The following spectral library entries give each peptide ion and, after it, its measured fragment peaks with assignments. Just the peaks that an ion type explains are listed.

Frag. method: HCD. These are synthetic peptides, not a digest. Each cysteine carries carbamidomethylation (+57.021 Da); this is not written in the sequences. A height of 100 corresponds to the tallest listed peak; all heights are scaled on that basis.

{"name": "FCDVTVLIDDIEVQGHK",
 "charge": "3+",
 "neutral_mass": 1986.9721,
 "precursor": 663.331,
 "mz": [120.081, 201.123, 228.134, 276.064, 280.111, 308.106, 314.206, 316.150, 341.193, 375.132, 415.218, 423.133, 469.251, 494.206, 520.753, 522.201, 568.321, 577.294, 605.236, 614.308, 623.249, 633.837, 657.328, 657.654, 683.372, 697.362, 704.307, 722.317, 733.896, 783.430, 810.445, 817.388, 835.402, 840.943, 920.959, 925.471, 1040.500, 1153.583, 1266.668],
 "rel": [41, 6, 25, 5, 13, 47, 5, 5, 9, 5, 9, 26, 8, 8, 10, 10, 10, 17, 5, 13, 5, 20, 5, 6, 15, 23, 10, 14, 44, 21, 11, 7, 15, 100, 28, 11, 42, 22, 13],
 "annotation": ["imm F", "int VT", "int VQ", "int CD", "a2", "b2", "int TVL", "int DVT", "y3", "int CDV", "int DVTV", "b3", "y4", "a4", "y9++", "b4", "y5", "y10++", "b5-H2O", "y16+++", "b5", "y11++", "parent-H2O+++", "parent-NH3+++", "y12++", "y6", "b6-H2O", "b6", "y13++", "y14++", "y7", "b7-H2O", "b7", "y15++", "y16++", "y8", "y9", "y10", "y11"]}
Match probability: 99%